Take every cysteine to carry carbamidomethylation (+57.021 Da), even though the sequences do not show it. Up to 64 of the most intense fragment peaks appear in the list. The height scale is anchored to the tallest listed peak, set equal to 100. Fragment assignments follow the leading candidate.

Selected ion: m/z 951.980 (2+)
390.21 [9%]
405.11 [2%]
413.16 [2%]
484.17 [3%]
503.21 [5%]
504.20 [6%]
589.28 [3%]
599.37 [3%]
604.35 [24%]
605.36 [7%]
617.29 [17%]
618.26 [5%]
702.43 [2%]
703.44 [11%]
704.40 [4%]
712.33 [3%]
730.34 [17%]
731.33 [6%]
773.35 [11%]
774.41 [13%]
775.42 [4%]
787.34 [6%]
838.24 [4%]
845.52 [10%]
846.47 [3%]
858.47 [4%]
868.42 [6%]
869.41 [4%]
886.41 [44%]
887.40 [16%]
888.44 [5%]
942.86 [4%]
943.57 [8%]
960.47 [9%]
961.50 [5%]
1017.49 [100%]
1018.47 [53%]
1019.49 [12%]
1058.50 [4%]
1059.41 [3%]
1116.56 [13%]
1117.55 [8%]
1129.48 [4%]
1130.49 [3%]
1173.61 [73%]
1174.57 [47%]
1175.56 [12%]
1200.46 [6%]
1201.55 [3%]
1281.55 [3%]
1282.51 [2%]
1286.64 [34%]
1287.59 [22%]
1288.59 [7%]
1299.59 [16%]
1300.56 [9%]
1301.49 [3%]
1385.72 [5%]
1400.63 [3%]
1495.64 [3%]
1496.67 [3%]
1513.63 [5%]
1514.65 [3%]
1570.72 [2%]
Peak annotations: 390.21 y4+, 503.21 y5+, 604.35 y6+, 703.44 y7+, 774.41 y8+, 845.52 y9+, 960.47 y10+, 1017.49 y11+, 1116.56 y12+, 1173.61 y13+, 1286.64 y14+, 1385.72 y15+, 773.35 y16++, 617.29 b5+, 730.34 b6+, 787.34 b7+, 886.41 b8+, 1058.50 b10+, 1129.48 b11+, 1200.46 b12+, 1299.59 b13+, 1400.63 b14+, 1513.63 b15+, 1570.72 b16+, 599.37 b5-H2O+, 712.33 b6-H2O+, 868.42 b8-H2O+, 1281.55 b13-H2O+, 1495.64 b15-H2O+, 589.28 a5+, 702.43 a6+, 858.47 a8+, 605.36 y6+ M+1, 618.26 b5+ M+1, 704.40 y7+ M+1, 731.33 b6+ M+1, 775.42 y8+ M+1, 846.47 y9+ M+1, 887.40 b8+ M+1, 961.50 y10+ M+1, 1018.47 y11+ M+1, 1059.41 b10+ M+1, 1117.55 y12+ M+1, 1130.49 b11+ M+1, 1174.57 y13+ M+1, 1201.55 b12+ M+1, 1287.59 y14+ M+1, 1300.56 b13+ M+1, 1514.65 b15+ M+1
Top candidate: IN(+0.98)ECVIGVGDAAVTLGGEK (95%)
Modifications: deamidation on N2; Calculated monoisotopic mass: 1901.9404 Da; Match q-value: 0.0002; Source protein: Acetyl-CoA decarbonylase/synthase complex subunit delta (acsD, A0AAC9QTQ6); Protein positions: 14-32; Precursor neutral mass: 1901.945 Da

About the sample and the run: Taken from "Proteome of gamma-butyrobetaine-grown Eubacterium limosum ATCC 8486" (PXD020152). The analysed material came from Eubacterium limosum. Sample details: strain: ATCC 8486; genome: CP019962.1; material: cells; treatment: gamma-butyrobetaine as growth substrate; dose: 50 mM; medium: defined anaerobic low salt medium. Digestion enzyme: trypsin. Spectra from Orbitrap Fusion. Expect fragment mass errors of up to 0.5 m/z.